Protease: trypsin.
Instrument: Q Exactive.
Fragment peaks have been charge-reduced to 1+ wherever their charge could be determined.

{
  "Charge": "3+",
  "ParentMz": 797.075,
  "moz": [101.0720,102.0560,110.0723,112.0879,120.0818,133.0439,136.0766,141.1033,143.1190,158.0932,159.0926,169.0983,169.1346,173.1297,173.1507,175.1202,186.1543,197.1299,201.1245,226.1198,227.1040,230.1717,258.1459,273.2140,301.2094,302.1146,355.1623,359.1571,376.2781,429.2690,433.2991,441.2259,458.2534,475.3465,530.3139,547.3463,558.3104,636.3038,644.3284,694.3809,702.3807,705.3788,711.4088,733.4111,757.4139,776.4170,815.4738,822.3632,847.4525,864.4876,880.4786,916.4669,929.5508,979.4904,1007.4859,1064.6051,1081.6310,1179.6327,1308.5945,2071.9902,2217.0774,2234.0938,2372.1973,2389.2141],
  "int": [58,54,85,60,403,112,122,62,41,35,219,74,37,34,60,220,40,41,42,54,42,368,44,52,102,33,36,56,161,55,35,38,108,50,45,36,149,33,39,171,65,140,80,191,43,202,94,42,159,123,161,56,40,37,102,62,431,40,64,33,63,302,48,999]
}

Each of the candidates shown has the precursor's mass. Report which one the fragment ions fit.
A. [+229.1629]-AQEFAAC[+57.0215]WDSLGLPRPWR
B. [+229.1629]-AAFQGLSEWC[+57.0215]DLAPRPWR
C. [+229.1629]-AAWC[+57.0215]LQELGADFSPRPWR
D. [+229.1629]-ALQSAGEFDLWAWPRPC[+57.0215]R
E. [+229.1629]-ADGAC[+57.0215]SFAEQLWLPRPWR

A; [+229.1629]-AQEFAAC[+57.0215]WDSLGLPRPWR. Ion types: b and y; matched: 13 for A, 4 for B, 5 for C, 3 for D and 4 for E.

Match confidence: firm, 99%
Ion assignments: 2389.21: precursor+; 1081.63: y9+; 120.08: imm(F); 230.17: tag ion; 175.12: y1+; 159.09: imm(W); 776.42: b5+; 694.38: y5-NH3+; 847.45: b6+; 558.31: b3+; 705.38: b4+; 864.49: y7-NH3+; 133.04: imm(C(cam)); 458.25: y3+; 1007.49: b7+; 301.21: b1+; 711.41: y5+; 1308.59: b9+; 1064.61: y9-NH3+; 112.09: imm(R-NH3); 101.07: imm(Q); 916.47: y15++; 429.27: b2+; 102.06: imm(E); 273.21: a1+; 530.31: a3+; 258.15: int SLG; 201.12: int SL; 1179.63: y10-NH3+; 441.23: y3-NH3+; 979.49: a7+; 158.09: y1-NH3+; 173.13: int SL-CO; 302.11: int WD; 2071.99: y17-NH3+